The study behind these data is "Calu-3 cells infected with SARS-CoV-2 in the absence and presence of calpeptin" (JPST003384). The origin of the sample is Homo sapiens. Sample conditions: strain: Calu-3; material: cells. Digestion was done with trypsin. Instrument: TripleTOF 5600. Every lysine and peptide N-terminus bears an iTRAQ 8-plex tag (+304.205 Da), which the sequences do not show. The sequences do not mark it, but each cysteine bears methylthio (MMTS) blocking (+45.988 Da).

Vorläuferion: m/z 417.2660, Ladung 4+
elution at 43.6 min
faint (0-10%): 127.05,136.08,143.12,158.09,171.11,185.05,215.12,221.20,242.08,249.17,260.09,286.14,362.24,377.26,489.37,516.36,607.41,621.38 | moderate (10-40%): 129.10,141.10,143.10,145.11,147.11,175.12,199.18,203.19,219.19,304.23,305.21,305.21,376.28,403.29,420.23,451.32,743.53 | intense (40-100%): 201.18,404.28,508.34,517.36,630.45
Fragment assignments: y1 at 451.32, y2 at 508.34, y3 at 607.41, b1 at 404.28, b2 at 517.36, b3 at 630.45, b4 at 743.53, a1 at 376.28, a2 at 489.37, int. LG at 171.11, int. GDS-H2O at 242.08, int. GDS at 260.09, int. LGD at 286.14, whole tag at 305.21
Peptide: VIILGDSGVGK (confident, 99%)
Formula: C61[13C]14H132N18[15N]2O21
Error: +3.8 ppm
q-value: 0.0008
Protein: Ras-related protein Rab-7a (RAB7A, P51149)
Order not shown by the fragments: G5-G8